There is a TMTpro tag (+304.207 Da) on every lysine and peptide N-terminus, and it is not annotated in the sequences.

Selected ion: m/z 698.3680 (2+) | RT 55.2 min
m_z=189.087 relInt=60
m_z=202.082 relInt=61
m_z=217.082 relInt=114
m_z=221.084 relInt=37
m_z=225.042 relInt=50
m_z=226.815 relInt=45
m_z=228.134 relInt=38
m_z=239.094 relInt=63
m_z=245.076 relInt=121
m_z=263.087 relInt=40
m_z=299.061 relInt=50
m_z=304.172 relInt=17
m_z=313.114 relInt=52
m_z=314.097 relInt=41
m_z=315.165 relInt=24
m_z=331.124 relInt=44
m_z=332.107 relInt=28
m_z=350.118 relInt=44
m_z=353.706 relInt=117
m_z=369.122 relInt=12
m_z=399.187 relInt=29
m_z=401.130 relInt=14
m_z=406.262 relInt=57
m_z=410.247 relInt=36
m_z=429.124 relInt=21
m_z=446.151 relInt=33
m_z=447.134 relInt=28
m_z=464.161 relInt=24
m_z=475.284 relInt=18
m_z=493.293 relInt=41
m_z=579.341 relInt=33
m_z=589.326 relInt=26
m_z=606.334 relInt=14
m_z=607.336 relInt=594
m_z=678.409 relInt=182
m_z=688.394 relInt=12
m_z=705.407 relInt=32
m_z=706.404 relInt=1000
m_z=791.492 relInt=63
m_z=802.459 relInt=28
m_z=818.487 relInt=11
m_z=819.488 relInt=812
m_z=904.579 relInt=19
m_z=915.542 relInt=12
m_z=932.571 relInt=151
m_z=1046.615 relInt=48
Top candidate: TSNVLINSED (very high)
Modified residues: only the fixed ones
Error: +0.0 ppm
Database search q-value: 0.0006
Source protein: Uncharacterized protein (Bd0942, Q6MPB6)
Location: 108-117
Taxon: Bdellovibrio bacteriovorus
Residues the ladder does not order: E9-D10
Fragment assignments:
263.09,y2 +ED
350.12,y3 +S
464.16,y4 +N
406.26,b1 +T
493.29,b2 +S
607.34,b3 +N
706.40,b4 +V
819.49,b5 +L
932.57,b6 +I
1046.62,b7 +N
245.08,y2-H2O
332.11,y3-H2O
446.15,y4-H2O
447.13,y4-NH3
475.28,b2-H2O
589.33,b3-H2O
688.39,b4-H2O
802.46,b5-NH3
915.54,b6-NH3
579.34,a3
678.41,a4
791.49,a5
904.58,a6
189.09,int SE-CO
202.08,int SN
217.08,int SE
228.13,int IN
313.11,int NSE-H2O
315.17,int INS
331.12,int NSE

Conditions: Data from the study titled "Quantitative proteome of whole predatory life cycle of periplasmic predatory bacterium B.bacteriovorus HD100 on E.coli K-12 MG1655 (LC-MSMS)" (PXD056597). The biological source of the sample is Bdellovibrio bacteriovorus HD100. Conditions of this sample: strain: HD100 and K-12 MG1655; material: cell pellet; genotype: wild type; medium: Ca/HEPES buffer. Digestion of the proteins employed trypsin. The peptides were measured on Orbitrap Fusion Lumos.